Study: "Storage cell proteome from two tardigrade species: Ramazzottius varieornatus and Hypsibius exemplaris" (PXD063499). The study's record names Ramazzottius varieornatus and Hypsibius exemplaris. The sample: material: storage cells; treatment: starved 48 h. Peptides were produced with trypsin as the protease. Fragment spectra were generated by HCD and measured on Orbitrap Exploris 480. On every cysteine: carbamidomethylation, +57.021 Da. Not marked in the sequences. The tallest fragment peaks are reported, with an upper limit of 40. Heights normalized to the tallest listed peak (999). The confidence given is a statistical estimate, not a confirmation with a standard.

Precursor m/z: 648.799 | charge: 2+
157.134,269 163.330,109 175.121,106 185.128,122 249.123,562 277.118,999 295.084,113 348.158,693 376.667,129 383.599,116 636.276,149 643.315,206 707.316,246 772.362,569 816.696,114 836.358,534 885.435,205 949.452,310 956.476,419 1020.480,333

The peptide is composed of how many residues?
The peptide has 11 residues.

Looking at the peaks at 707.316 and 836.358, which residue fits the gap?
Subtraction gives 129.042, which matches the residue mass of glutamate (E) (129.043).

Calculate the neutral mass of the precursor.
1295.583 Da = 2 × (m/z − 1.00728).

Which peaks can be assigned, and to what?
int AI-CO (157.134), y1 (175.121), int AI (185.128), a2 (249.123), b2 (277.118), b3 (348.158), y5 (636.276), b6-H2O (643.315), y6 (707.316), y7-CH4SO (772.362), y7 (836.358), y8 (949.452), y9-CH4SO (956.476), y9 (1020.480)

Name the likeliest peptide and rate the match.
FEAIEADQAM(ox)R (confidence 99%)

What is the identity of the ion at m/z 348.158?
m/z 348.158 is labelled b3, which refers to the first 3 residues (FEA), charge 1+.

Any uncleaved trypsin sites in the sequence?
No.

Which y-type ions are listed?
y1, y5, y6, y7, y8 and y9.